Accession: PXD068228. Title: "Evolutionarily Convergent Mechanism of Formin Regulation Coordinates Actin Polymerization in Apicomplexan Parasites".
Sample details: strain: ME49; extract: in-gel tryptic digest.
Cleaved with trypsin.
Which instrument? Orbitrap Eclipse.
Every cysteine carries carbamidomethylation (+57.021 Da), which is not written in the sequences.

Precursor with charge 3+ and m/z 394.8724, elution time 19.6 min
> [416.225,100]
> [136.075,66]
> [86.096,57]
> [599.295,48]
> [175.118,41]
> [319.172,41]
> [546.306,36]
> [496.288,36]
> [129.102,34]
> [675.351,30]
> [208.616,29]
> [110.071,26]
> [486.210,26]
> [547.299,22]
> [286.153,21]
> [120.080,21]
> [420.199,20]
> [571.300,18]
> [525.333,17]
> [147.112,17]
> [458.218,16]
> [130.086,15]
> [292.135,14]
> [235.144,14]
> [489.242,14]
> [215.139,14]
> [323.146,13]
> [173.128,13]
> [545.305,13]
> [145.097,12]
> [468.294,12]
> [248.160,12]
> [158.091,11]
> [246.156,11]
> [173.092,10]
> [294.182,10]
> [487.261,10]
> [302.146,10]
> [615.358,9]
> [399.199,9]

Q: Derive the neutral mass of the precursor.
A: It is 1181.595 Da, since (m/z − 1.00728) × 3 gives that value.

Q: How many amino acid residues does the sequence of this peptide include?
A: It has 12 residues.

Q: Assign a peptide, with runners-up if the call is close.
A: GGAHYLPAPSGR
Assignment confidence: 0.99

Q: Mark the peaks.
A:
86.096,immonium L/I
110.071,immonium H
136.075,immonium Y
158.091,a3
175.118,y1
208.616,y4^2
302.146,y3-NH3
319.172,y3
323.146,b4
399.199,y4-NH3
416.225,y4
458.218,a5
486.210,b5
487.261,y5
571.300,a6
599.295,b6

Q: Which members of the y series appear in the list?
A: y1, y3, y4 and y5.

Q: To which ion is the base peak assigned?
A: m/z 416.225, ion y4, the last 4 residues (PSGR), charge 1+.